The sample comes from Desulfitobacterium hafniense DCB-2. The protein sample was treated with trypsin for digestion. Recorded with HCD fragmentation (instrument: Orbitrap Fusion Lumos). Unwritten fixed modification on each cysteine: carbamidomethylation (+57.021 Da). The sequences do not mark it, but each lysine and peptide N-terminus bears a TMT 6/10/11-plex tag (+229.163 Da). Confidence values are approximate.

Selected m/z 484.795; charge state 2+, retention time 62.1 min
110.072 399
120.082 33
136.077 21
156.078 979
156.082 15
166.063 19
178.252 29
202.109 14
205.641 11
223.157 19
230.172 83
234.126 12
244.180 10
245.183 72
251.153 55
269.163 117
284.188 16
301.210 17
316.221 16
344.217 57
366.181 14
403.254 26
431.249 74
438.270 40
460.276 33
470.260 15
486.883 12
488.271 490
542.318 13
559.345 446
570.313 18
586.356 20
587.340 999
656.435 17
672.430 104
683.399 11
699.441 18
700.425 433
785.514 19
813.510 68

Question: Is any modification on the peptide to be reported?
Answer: Negative.

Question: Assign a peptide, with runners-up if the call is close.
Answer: NSGVILH
How sure: near certain

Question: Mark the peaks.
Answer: 110.072 (imm. H), 156.078 (y1), 230.172 (whole tag), 251.153 (y2-H2O), 269.163 (y2), 316.221 (a1), 344.217 (b1), 403.254 (a2), 431.249 (b2), 460.276 (a3), 470.260 (b3-H2O), 488.271 (b3), 559.345 (a4), 570.313 (b4-NH3), 587.340 (b4), 672.430 (a5), 683.399 (b5-NH3), 700.425 (b5), 785.514 (a6), 813.510 (b6)

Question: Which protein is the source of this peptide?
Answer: Capsule synthesis protein CapA domain-containing protein (Dhaf_0820, B8FWZ7), residues 315 to 321.

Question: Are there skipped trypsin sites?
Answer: Zero.

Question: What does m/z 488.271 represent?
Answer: m/z 488.271 represents b3, namely the first 3 residues (NSG), charge 1+.